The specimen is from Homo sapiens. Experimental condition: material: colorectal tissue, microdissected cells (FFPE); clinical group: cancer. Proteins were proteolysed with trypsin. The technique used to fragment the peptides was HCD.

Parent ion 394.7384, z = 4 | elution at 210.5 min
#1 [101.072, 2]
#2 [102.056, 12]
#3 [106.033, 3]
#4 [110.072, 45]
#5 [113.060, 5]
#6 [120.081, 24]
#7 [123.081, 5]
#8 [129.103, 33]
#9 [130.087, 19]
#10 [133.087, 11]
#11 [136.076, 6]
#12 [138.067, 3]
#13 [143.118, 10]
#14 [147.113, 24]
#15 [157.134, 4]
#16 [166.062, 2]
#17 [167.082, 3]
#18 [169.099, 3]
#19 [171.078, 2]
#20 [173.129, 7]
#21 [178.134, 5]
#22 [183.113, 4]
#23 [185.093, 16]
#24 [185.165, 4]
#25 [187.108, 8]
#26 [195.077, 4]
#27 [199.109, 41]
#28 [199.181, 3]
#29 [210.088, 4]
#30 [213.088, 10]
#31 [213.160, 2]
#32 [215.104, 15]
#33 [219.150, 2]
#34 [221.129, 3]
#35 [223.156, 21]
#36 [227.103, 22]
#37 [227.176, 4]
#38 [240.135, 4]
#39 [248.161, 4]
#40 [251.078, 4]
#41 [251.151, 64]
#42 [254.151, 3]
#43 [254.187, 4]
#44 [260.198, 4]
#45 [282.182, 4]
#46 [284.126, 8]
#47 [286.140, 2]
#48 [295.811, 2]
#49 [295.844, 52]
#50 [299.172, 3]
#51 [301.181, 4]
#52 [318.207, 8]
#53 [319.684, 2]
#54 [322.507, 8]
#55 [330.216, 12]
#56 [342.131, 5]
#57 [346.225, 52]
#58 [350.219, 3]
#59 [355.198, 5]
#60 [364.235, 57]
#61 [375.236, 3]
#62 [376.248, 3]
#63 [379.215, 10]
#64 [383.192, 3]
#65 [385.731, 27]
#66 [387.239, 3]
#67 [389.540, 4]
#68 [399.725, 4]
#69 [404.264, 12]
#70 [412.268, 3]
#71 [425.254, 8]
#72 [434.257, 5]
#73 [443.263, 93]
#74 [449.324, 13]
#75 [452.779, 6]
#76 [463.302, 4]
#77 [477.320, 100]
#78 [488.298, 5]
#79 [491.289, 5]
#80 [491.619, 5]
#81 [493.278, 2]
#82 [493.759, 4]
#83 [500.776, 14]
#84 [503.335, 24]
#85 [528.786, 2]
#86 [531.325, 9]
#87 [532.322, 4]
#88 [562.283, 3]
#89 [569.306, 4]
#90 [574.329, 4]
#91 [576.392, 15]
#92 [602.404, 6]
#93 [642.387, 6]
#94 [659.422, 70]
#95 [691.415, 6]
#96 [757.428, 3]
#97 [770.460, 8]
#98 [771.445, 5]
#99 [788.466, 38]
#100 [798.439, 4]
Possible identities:
#1 HLLLVDPEGVVRTK - 0.99
PTMs: none; Theoretical neutral mass: 1574.9144 Da; Matched intensity: 78%; Precursor neutral mass: 1574.924 Da
Peak assignments:
ion	m/z
imm(E)	102.056
imm(H)	110.072
y1-H2O	129.103
y1-NH3	130.087
y1	147.113
internal DP-CO	185.093
internal LV-CO	185.165
internal VD-CO	187.108
internal PE-CO	199.109
internal LL-CO	199.181
internal DP	213.088
internal LV	213.160
internal VD	215.104
a2	223.156
internal PE	227.103
internal LL	227.176
y2	248.161
b2	251.151
internal PEG	284.126
internal EGV	286.140
y8^3+	295.844
y6^2+	330.216
internal DPE	342.131
b3-H2O	346.225
b3	364.235
internal PEGV	383.192
b7-H2O^2+	385.731
y3-NH3	387.239
y3	404.264
internal GVVR	412.268
y8-H2O^2+	434.257
y8^2+	443.263
a4	449.324
b4	477.320
y9^2+	500.776
y4	503.335
b5	576.392
y5	602.404
y6	659.422
b6	691.415
b7-H2O	770.460
y7-NH3	771.445
b7	788.466